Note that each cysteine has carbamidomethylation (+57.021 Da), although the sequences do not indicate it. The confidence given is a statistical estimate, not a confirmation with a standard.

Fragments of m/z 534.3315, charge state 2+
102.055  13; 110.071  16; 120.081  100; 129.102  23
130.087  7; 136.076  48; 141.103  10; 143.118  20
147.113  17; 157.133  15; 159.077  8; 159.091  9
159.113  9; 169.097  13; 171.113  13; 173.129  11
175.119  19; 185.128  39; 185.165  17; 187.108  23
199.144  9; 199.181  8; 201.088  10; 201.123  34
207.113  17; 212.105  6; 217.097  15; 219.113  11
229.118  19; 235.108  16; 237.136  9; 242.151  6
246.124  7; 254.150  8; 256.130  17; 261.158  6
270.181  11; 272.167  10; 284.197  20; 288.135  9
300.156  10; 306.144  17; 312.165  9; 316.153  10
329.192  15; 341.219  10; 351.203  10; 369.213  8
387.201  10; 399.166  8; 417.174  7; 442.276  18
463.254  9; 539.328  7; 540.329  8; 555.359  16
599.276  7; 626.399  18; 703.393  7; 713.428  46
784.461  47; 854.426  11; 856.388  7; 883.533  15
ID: LAVASALLPGR (high)
Modifications: none | Error: -1.3 ppm | Intensity explained: 26% | Residues whose order the peaks leave open: L1-A2, S5-A6, P9-G10
Identified fragments: y1 175.119 | y3 329.192 | y4 442.276 | y5 555.359 | y7 713.428 | y8 784.461 | y9 883.533 | b2 185.128 | b3 284.197 | y3-NH3 312.165 | a2 157.133 | int AVA 242.151

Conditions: Proteins were cut into peptides with trypsin. Dissociation method: HCD.